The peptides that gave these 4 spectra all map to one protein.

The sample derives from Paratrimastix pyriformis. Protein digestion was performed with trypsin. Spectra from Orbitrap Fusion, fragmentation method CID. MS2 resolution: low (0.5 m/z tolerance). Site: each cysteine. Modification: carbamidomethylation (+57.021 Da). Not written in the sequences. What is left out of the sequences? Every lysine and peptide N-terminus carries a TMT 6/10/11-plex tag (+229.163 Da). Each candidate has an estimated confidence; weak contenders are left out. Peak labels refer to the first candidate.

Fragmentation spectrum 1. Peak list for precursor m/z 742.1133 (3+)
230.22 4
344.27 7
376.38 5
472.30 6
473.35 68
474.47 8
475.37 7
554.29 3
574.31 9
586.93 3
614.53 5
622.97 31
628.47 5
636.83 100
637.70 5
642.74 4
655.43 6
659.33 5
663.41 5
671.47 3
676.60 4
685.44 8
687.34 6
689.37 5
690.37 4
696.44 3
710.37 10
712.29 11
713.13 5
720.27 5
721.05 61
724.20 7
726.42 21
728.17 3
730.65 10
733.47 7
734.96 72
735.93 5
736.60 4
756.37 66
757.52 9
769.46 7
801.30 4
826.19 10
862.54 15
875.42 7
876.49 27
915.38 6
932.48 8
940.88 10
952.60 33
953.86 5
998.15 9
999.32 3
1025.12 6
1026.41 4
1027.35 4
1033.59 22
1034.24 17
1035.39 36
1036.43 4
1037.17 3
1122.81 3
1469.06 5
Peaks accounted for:
376.38	y1
473.35	y2
659.33	y3
756.37	y4
952.60	y6
655.43	y7(2+)
712.29	y8(2+)
769.46	y9(2+)
826.19	y10(2+)
940.88	y12(2+)
344.27	b1
574.31	b3
687.34	b4
801.30	b5
915.38	b6
636.83	b7(2+)
685.44	b8(2+)
1469.06	b9
734.96	b9(2+)
876.49	b11(2+)
726.42	b9-NH3(2+) or b9-H2O(2+)
474.47	y2 iso1
757.52	y4 iso1
Best match: NMVLNNKPVPWPK
Probability correct: 99%

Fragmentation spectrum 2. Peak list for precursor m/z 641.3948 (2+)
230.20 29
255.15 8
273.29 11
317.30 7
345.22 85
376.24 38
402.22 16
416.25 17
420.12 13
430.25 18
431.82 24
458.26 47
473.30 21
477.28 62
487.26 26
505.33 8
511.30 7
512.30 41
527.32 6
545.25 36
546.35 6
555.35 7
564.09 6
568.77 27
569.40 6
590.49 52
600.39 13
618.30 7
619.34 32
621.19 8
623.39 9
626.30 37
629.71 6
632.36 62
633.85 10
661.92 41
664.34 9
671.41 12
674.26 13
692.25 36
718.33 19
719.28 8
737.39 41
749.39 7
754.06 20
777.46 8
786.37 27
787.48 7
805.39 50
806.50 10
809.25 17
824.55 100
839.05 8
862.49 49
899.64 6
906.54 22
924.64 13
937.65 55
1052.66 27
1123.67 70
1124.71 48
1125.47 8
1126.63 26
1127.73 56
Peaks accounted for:
376.24	y1
477.28	y2
590.49	y3
737.39	y4
824.55	y5
937.65	y6
345.22	b1
458.26	b2
545.25	b3
692.25	b4
805.39	b5
906.54	b6
527.32	b3-H2O
674.26	b4-H2O
317.30	a1
430.25	a2
664.34	a4
777.46	a5
632.36	prec-H2O(2+)
546.35	b3 iso1
806.50	b5 iso1
Best match: DISFLTK
Probability correct: 99%

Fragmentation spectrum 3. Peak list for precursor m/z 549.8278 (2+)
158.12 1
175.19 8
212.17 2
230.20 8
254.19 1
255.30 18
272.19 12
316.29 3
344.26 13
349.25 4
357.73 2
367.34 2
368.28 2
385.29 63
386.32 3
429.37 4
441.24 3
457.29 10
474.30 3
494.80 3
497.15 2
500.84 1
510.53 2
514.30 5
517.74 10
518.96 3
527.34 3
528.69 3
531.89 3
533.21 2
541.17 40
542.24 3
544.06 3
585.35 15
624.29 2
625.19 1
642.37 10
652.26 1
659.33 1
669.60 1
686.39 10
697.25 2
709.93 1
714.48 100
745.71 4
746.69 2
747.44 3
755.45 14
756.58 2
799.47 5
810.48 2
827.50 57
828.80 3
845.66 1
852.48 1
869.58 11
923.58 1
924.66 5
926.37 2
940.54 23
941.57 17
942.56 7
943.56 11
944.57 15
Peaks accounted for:
175.19	y1
272.19	y2
385.29	y3
514.30	y4
642.37	y5
755.45	y6
344.26	b1
457.29	b2
585.35	b3
714.48	b4
827.50	b5
924.66	b6
368.28	y3-NH3
810.48	b5-NH3
316.29	a1
429.37	a2
686.39	a4
799.47	a5
541.17	prec-H2O(2+)
386.32	y3 iso1
756.58	y6 iso1
Best match: NLQEIPR
Probability correct: 99%

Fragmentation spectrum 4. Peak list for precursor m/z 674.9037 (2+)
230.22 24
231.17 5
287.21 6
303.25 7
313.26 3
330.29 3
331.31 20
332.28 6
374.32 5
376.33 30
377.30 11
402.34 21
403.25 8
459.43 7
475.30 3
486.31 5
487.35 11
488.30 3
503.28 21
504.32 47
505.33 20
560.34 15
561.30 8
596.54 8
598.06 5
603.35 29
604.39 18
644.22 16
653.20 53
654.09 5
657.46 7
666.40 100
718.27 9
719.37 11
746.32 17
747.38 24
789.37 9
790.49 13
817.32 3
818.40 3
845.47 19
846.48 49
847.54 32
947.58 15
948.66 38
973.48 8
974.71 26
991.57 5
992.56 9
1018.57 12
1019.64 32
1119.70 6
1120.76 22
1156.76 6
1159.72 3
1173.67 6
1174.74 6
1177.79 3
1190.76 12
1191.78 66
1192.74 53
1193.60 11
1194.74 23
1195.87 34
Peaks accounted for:
376.33	y1
504.32	y2
603.35	y3
789.37	y4
846.48	y5
947.58	y6
1018.57	y7
331.31	b1
402.34	b2
503.28	b3
560.34	b4
746.32	b5
845.47	b6
973.48	b7
487.35	y2-NH3
303.25	a1
374.32	a2
475.30	a3
377.30	y1 iso1
403.25	b2 iso1
488.30	y2-NH3 iso1
505.33	y2 iso1
847.54	y5 iso1
Best match: TATGWVQK
Probability correct: 99%

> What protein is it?
Calnexin (PAPYR_413, A0ABQ8UVM9).

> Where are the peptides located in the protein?
NMVLNNKPVPWPK (340-352), DISFLTK (354-360), NLQEIPR (379-385), TATGWVQK (869-876).

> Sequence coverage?
Of the 1013 residues in the protein, the peptides cover 35, or 3%.